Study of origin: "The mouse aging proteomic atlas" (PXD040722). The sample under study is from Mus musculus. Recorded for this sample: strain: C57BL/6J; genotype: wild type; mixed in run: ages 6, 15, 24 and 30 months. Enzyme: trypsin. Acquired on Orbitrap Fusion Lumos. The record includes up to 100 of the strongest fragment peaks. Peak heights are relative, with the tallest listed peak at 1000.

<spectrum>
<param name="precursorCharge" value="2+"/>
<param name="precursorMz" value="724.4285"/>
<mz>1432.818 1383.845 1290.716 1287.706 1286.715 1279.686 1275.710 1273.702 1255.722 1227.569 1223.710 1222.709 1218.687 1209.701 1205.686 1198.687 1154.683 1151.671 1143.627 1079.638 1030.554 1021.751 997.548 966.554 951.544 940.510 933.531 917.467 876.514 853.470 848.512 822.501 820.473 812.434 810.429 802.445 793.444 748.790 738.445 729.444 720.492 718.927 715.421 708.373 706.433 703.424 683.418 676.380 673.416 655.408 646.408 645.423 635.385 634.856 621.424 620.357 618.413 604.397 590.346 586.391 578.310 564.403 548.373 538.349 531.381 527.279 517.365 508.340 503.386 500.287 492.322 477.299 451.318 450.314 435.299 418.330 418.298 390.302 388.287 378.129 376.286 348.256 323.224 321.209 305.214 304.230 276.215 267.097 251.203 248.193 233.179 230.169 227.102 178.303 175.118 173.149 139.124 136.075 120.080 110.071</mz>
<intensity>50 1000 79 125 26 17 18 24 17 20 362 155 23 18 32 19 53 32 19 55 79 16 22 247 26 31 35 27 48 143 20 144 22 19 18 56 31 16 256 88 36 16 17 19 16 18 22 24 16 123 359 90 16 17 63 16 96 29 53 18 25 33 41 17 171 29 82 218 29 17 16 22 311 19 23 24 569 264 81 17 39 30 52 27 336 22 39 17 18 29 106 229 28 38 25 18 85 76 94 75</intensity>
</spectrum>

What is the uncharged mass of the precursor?
Subtract 1.00728 from the m/z and multiply the result by 2: 1446.842 Da.

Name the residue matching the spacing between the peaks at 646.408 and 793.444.
The match is methionine (M) with oxidation: gap 147.036, residue mass 147.035.

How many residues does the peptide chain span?
It contains 7 residues.

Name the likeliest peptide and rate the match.
(tmtpro)-ILDM(ox)FGK(tmtpro) (prob. 0.90); else (tmtpro)-LLDM(ox)FGK(tmtpro) (prob. 0.05)
Leucine and isoleucine cannot be told apart here.

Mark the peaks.
ion	m/z
y1	451.318
y2	508.340
y3	655.408
y4	802.445
y5	917.467
y6	1030.554
b1	418.298
b2	531.381
b3	646.408
b4	793.444
b5	940.510
y4-CH4SO	738.445
y5-CH4SO	853.470
y6-CH4SO	966.554
b4-CH4SO	729.444
b5-CH4SO	876.514
b6-CH4SO	933.531
a1	390.302
a2	503.386
a3	618.413
parent-H2O²⁺	715.421
immonium F	120.080
whole tag	305.214

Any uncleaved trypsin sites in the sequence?
The peptide contains none.